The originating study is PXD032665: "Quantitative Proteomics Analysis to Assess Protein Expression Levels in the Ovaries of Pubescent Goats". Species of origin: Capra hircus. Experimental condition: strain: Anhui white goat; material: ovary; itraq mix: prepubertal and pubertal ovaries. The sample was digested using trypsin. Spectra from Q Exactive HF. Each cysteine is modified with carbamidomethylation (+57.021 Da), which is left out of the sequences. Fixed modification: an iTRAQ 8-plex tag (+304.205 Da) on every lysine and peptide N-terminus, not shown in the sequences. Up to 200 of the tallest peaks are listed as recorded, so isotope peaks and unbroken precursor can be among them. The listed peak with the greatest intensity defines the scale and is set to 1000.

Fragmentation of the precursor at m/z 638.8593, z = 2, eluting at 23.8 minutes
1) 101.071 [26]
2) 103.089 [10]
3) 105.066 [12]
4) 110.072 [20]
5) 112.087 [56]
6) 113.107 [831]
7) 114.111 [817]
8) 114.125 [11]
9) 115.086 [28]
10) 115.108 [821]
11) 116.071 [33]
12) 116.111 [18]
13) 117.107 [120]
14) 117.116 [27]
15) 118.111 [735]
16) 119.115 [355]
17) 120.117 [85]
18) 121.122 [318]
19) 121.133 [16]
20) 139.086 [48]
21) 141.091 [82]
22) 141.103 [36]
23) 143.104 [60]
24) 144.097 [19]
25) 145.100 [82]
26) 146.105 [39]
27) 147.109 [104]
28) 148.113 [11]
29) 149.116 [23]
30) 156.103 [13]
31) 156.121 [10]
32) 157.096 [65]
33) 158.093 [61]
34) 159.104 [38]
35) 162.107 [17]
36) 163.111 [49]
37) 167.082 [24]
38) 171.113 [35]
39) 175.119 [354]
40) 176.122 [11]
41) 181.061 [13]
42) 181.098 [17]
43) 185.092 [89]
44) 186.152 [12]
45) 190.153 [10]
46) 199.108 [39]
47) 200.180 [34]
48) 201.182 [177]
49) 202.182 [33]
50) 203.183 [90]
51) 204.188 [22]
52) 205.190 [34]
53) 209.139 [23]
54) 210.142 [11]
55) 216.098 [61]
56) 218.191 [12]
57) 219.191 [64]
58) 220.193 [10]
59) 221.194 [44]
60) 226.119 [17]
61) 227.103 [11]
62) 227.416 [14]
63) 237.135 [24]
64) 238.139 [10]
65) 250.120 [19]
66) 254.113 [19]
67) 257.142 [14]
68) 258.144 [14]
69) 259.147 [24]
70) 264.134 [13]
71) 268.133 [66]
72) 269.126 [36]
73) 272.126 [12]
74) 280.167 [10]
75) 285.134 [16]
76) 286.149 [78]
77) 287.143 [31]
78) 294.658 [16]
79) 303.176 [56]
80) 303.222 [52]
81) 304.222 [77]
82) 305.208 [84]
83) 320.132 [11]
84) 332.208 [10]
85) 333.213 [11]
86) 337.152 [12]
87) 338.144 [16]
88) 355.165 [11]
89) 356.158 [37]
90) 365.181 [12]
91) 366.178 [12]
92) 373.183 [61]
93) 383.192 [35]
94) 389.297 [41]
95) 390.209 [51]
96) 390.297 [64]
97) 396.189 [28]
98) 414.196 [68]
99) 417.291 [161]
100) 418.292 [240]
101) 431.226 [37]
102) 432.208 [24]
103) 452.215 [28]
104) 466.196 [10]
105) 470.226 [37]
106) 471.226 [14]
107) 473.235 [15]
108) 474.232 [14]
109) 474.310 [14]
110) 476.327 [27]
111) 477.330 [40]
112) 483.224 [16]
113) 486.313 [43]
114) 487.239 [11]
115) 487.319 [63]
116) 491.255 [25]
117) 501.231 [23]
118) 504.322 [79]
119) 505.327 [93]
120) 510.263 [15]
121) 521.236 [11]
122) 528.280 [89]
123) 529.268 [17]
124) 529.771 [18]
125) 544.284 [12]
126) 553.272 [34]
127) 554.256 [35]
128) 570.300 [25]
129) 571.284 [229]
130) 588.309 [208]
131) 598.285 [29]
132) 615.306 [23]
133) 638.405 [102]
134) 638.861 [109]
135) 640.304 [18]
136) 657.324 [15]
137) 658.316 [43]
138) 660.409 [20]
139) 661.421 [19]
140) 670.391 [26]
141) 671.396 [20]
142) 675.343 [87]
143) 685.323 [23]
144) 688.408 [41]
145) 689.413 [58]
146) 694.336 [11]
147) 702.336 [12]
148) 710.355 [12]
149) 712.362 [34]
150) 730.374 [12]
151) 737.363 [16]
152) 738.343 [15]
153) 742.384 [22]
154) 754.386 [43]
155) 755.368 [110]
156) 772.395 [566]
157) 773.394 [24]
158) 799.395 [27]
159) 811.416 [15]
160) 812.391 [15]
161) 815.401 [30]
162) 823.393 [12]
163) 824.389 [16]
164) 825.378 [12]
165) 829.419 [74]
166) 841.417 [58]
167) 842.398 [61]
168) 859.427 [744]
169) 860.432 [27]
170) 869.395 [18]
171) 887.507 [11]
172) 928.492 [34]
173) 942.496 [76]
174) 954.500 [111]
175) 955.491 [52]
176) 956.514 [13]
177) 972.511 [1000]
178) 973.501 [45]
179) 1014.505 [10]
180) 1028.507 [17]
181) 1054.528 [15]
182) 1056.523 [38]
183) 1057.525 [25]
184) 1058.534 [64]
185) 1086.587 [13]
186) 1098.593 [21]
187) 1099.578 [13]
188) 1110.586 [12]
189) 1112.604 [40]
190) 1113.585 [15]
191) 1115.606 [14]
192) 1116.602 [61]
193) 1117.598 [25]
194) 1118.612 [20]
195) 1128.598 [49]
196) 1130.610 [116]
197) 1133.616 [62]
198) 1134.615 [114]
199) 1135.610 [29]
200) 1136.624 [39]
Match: LSPSPTSQR [99%]
Elemental formula: C47[13C]7H93N16[15N]O18
Calculated mass: 1275.7090 Da
Explained intensity: 60%
Neutral mass: 1275.704 Da
Residues whose order the peaks leave open: none
Ions assigned:
| m/z | ion |
|---|---|
| 113.107 | reporter |
| 115.108 | reporter |
| 114.111 | reporter |
| 859.427 | y8 |
| 118.111 | reporter |
| 772.395 | y7 |
| 119.115 | reporter |
| 175.119 | y1 |
| 121.122 | reporter |
| 418.292 | b1 |
| 571.284 | y5-NH3 |
| 588.309 | y5 |
| 117.107 | reporter |
| 755.368 | y7-NH3 |
| 638.861 | prec²⁺ |
| 505.327 | b2 |
| 185.092 | internal SP |
| 675.343 | y6 |
| 120.117 | reporter |
| 286.149 | y2-NH3 |
| 414.196 | internal PTSQ |
| 157.096 | internal SP-CO |
| 390.297 | a1 |
| 487.319 | b2-H2O |
| 842.398 | y8-NH3 |
| 158.093 | y1-NH3 |
| 373.183 | y3-NH3 |
| 216.098 | internal SQ |
| 841.417 | y8-H2O |
| 689.413 | b4 |
| 303.176 | y2 |
| 112.087 | Imm-R-NH3 |
| 390.209 | y3 |
| 754.386 | y7-H2O |
| 658.316 | y6-NH3 |
| 477.330 | a2 |
| 199.108 | internal PT |
| 470.226 | internal PSPTS |
| 171.113 | internal PT-CO |
| 383.192 | internal PSPT |
| 598.285 | internal PSPTSQ |
| 117.116 | reporter |
| 860.432 | y8 M+1 |
| 101.071 | Imm-Q |
| 491.255 | y4 |
| 570.300 | y5-H2O |
| 773.394 | y7 M+1 |
| 167.082 | internal SP-H2O |
| 661.421 | a4 |
| 254.113 | internal SPS-H2O |
| 116.111 | reporter |
| 181.098 | internal PT-H2O |
| 294.658 | y5²⁺ |
| 657.324 | y6-H2O |
| 474.232 | y4-NH3 |
| 471.226 | internal PSPTS M+1 |
| 272.126 | internal SPS |
| 176.122 | y1 M+1 |
| 887.507 | b6 |